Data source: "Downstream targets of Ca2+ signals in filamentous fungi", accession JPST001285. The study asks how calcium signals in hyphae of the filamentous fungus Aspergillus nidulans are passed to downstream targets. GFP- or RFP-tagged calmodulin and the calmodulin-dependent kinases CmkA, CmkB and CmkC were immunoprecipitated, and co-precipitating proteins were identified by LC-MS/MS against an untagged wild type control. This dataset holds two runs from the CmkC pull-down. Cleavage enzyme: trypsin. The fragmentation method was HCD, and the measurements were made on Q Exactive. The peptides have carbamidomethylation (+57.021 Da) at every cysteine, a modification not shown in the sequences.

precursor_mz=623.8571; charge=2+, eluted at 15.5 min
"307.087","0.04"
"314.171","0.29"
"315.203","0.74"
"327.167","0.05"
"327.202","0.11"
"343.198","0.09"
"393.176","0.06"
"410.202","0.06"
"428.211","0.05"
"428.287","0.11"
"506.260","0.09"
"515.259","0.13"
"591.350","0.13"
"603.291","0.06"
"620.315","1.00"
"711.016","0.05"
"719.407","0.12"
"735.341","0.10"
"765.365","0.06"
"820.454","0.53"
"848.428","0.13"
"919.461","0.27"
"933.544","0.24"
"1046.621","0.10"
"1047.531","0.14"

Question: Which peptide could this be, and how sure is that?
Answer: AEIITQYLPAK
Confidence: secure, 99%

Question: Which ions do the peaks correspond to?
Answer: y3 +PAK (315.203), y4 +L (428.287), y5 +Y (591.350), y6 +Q (719.407), y7 +T (820.454), y8 +I (933.544), y9 +I (1046.621), b3 +AEI (314.171), int ITQ (343.198), int TQY (393.176), int ITQY (506.260)

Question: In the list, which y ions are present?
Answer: y3, y4, y5, y6, y7, y8 and y9.

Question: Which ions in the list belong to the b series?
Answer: b3.